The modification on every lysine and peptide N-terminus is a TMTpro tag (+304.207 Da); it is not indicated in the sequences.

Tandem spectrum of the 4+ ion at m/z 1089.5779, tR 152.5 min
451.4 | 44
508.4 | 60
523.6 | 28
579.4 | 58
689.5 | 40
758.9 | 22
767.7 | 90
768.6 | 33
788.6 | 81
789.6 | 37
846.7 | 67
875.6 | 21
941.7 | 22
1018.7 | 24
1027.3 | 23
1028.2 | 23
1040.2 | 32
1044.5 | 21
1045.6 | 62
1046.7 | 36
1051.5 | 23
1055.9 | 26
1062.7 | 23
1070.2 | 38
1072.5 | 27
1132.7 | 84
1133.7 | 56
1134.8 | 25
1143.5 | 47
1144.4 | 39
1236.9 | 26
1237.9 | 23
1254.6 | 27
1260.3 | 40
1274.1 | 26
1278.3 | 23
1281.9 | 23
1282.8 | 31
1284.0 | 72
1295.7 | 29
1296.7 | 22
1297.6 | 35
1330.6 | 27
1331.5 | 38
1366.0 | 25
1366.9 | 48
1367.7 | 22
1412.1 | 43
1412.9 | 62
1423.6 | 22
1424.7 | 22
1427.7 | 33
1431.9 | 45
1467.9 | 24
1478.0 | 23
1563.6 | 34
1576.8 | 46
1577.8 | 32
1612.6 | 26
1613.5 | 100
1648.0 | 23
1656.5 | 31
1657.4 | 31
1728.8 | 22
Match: ASLLVSNQNGNMYTSSVYGSLASVLAQYSPQQLAGK, probability 0.90
PTMs: only the fixed ones
Molecular formula: C179[13C]14H310N46[15N]4O61S
Precursor error: +1.4 ppm
Intensity explained: 36%
Bonds covered: 13 of 35
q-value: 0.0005
Source protein: Hydroxymethylglutaryl-CoA synthase, cytoplasmic (HMGCS1, Q01581)
Measured neutral mass: 4354.282 Da
Annotation: 451.4 is y1 | 508.4 is y2 | 523.6 is y7++ | 579.4 is y3 | 689.5 is b4 | 788.6 is b5 | 789.6 is b5 M+1 | 875.6 is b6 | 1045.6 is y7 | 1046.7 is y7 M+1 | 1132.7 is y8 | 1133.7 is y8 M+1 | 1143.5 is y19++ | 1281.9 is b22++ | 1295.7 is y9 | 1296.7 is y9 M+1 | 1330.6 is y23++ | 1366.0 is b24-H2O++ | 1412.1 is y24++ | 1612.6 is b28++

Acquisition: The sample analysed here came from Homo sapiens. HEK293T cells were subjected to Torin1 treatment or withdrawal of single amino acids, and newly synthesized proteins were labelled with azidohomoalanine, enriched on streptavidin and quantified by TMTpro 16plex. Recorded for this sample: strain: HEK293T; material: cultured cells; extract: AHA-labelled newly synthesized proteins, streptavidin enrichment. Digestion enzyme: trypsin. For these measurements the instrument was Orbitrap Fusion Lumos and fragmentation was done by CID. Fragment tolerance: 0.5 m/z.